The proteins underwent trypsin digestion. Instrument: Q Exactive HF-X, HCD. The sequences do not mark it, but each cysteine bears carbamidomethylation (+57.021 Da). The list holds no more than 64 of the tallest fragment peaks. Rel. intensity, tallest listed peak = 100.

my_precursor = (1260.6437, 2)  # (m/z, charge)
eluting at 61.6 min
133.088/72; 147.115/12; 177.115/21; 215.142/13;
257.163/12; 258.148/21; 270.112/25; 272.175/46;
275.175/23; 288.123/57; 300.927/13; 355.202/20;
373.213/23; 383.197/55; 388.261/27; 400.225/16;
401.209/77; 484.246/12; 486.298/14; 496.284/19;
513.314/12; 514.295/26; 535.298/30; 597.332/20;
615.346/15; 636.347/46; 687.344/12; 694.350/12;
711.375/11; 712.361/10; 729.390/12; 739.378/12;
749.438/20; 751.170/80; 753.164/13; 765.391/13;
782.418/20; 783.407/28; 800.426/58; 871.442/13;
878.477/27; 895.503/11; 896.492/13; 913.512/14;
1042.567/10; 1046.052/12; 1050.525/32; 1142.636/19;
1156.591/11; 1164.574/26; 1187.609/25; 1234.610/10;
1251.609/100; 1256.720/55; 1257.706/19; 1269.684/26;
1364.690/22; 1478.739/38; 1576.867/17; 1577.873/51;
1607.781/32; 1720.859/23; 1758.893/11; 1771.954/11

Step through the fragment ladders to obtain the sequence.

The precursor is at m/z 1260.6437, its charge is 2+, and its neutral mass is 2519.273 Da.

y series, read from the C-terminus, beginning at water plus a proton (19.018):
y1 147.115: +128.097 = K
y2 275.175: +128.060 = Q
y3 388.261: +113.086 = L/I
y4 535.298: +147.037 = M(+15.99)
y5 636.347: +101.049 = T
y6 749.438: +113.091 = L/I
y7 878.477: +129.039 = E
y9 1050.525: +172.048 = a gap, perhaps D + G
y10 1164.574: +114.049 = N
y11 1251.609: +87.035 = S
y12 1364.690: +113.081 = L/I
y13 1478.739: +114.049 = N
y14 1607.781: +129.042 = E
y15 1720.859: +113.078 = L/I
Step from the last y ion to MH+: 799.42 = residues not identified by this step

For the b series, read from the N-terminus and start from a proton (1.007):
b 288.123: +287.116 = a gap, perhaps T + W
b 401.209: +113.086 = L/I
b 514.295: +113.086 = L/I
b 615.346: +101.051 = T
b 729.390: +114.044 = N
b 800.426: +71.036 = A
b 913.512: +113.086 = L/I
b 1042.567: +129.055 = E
b 1156.591: +114.024 = N
b 1269.684: +113.093 = L/I

What the steps support is <gap 287.116>LLTNALENLSN<gap 172.048>ELTM[+15.9949]LQK; they leave the rest open. Mass does not tell L from I, so L stands for either.

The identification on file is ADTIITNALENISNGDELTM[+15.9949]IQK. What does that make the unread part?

Gap 287.116 -> ADT (287.112)
Gap 172.048 -> GD (172.048)
Whole peptide: calculated 2519.242 Da, measured 2519.273.

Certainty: 0.99
Identified fragments: 147.115 -> y1; 215.142 -> int. TI; 257.163 -> y2-H2O; 258.148 -> y2-NH3; 270.112 -> b3-H2O; 275.175 -> y2; 288.123 -> b3; 373.213 -> a4; 383.197 -> b4-H2O; 388.261 -> y3; 400.225 -> int. ITNA; 401.209 -> b4; 486.298 -> a5; 496.284 -> b5-H2O; 514.295 -> b5; 535.298 -> y4; 597.332 -> b6-H2O; 615.346 -> b6; 636.347 -> y5; 711.375 -> b7-H2O; 712.361 -> b7-NH3; 729.390 -> b7; 749.438 -> y6; 782.418 -> b8-H2O; 783.407 -> b8-NH3; 800.426 -> b8; 878.477 -> y7; 895.503 -> b9-H2O; 896.492 -> b9-NH3; 913.512 -> b9; 1042.567 -> b10; 1050.525 -> y9; 1156.591 -> b11; 1164.574 -> y10; 1187.609 -> y11-CH4SO; 1251.609 -> y11; 1269.684 -> b12; 1364.690 -> y12; 1478.739 -> y13; 1607.781 -> y14; 1720.859 -> y15